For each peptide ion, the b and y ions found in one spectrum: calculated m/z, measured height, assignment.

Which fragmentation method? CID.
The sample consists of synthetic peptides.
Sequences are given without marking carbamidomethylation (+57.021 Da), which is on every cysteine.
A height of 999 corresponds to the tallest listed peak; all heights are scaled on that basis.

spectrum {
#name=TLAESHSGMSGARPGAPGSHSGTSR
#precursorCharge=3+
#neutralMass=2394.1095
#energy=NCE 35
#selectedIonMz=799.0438
        mz  abundance        ion
================================
   286.176         20       b(3)
   394.686         10     y(8)++
   415.219         30       b(4)
   443.212         20     y(9)++
   502.251         30       b(5)
   507.252         30       y(5)
   555.768         40    y(12)++
   633.819         70    y(13)++
   639.310         60       b(6)
   643.301        160    b(13)++
   644.311         20       y(6)
   669.337         40    y(14)++
   691.828         40    b(14)++
   697.848        300    y(15)++
   720.338         40    b(15)++
   726.342        130       b(7)
   741.364        310    y(16)++
   755.857         50    b(16)++
   783.363         30       b(8)
   788.365         20       y(8)
   804.383         10    b(17)++
   806.884         80    y(17)++
   835.395        599    y(18)++
   878.911        999    y(19)++
   885.417         90       y(9)
   914.404         70       b(9)
   947.440        599    y(20)++
   990.956        719    y(21)++
  1001.436         30      b(10)
  1055.478        320    y(22)++
  1058.457         10      b(11)
  1090.996        410    y(23)++
  1110.529        150      y(12)
  1129.494         10      b(12)
  1285.595         10      b(13)
}

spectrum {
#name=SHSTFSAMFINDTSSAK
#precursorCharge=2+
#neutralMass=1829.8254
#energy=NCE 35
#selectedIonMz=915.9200
        mz  abundance        ion
================================
   305.182         20       y(3)
   312.130         70       b(3)
   392.214         50       y(4)
   413.178        220       b(4)
   493.262        170       y(5)
   557.266         70    y(10)++
   560.246        110       b(5)
   608.289        140       y(6)
   612.279         10    b(11)++
   636.300         20    y(12)++
   647.278        130       b(6)
   669.793         10    b(12)++
   718.315        300       b(7)
   720.317         20    b(13)++
   722.332        549       y(7)
   760.359         30    y(14)++
   763.833         10    b(14)++
   803.875         20    y(15)++
   835.416        529       y(8)
   842.867         40    b(16)++
   849.356        629       b(8)
   872.404        120    y(16)++
   982.484        899       y(9)
   996.424        410       b(9)
  1109.508        480      b(10)
  1113.525        839      y(10)
  1184.562        509      y(11)
  1223.551        110      b(11)
  1271.594        999      y(12)
  1338.578        210      b(12)
  1418.662        360      y(13)
  1439.626         60      b(13)
  1519.710        549      y(14)
  1526.658         20      b(14)
  1606.742        839      y(15)
  1613.690         20      b(15)
  1684.727         70      b(16)
}

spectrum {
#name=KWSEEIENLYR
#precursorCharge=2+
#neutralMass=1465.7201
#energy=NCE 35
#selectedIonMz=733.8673
        mz  abundance        ion
================================
   315.182         80       b(2)
   338.182         90       y(2)
   347.680         10     y(5)++
   387.195         10     b(6)++
   402.214         40       b(3)
   451.266        100       y(3)
   468.743         90     y(7)++
   531.256         60       b(4)
   533.264         30     y(8)++
   565.309        290       y(4)
   646.812         10    b(10)++
   660.299        130       b(5)
   669.820        150    y(10)++
   694.352        340       y(5)
   773.383         90       b(6)
   807.436        320       y(6)
   902.425        100       b(7)
   936.479        380       y(7)
  1016.468         30       b(8)
  1065.521        210       y(8)
  1129.552         50       b(9)
  1152.553        999       y(9)
  1292.616         50      b(10)
  1338.632        769      y(10)
}

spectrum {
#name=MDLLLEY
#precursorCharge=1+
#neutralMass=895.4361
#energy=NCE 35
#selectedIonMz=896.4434
        mz  abundance        ion
================================
   311.124         10       y(2)
   360.159        100       b(3)
   424.208         20       y(3)
   473.243        120       b(4)
   537.292         30       y(4)
   586.327        350       b(5)
   650.376         50       y(5)
   715.370        999       b(6)
   765.403         50       y(6)
}

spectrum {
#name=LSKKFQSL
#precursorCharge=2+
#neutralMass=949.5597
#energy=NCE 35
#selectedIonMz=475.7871
        mz  abundance        ion
================================
   201.123        100       b(2)
   219.134        140       y(2)
   311.682         20     y(5)++
   329.218         60       b(3)
   347.193         20       y(3)
   366.724         30     b(6)++
   375.729        240     y(6)++
   410.240        250     b(7)++
   419.245        999     y(7)++
   457.313        270       b(4)
   494.261         20       y(4)
   604.382         70       b(5)
   622.356        250       y(5)
   732.440        180       b(6)
   750.451        230       y(6)
   819.472         80       b(7)
   837.483        160       y(7)
}

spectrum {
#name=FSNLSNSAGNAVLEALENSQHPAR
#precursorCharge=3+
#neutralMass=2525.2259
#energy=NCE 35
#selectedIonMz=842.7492
        mz  abundance        ion
================================
   343.209         30       y(3)
   349.151         40       b(3)
   462.235         50       b(4)
   480.268         20       y(4)
   549.267         30       b(5)
   663.310         20       b(6)
   682.849         20    y(12)++
   695.358         10       y(6)
   732.384         30    y(13)++
   750.342         20       b(7)
   767.902         20    y(14)++
   809.401         30       y(7)
   821.379         50       b(8)
   824.924         60    y(15)++
   853.434        110    y(16)++
   888.953        240    y(17)++
   932.469        260    y(18)++
   938.444         30       y(8)
   989.490        440    y(19)++
   992.443         10      b(10)
  1033.006        999    y(20)++
  1051.528         20       y(9)
  1089.549        150    y(21)++
  1092.519         20    b(21)++
  1122.565         20      y(10)
  1146.570         70    y(22)++
  1176.564         10    b(23)++
  1190.086         10    y(23)++
  1364.692         10      y(12)
}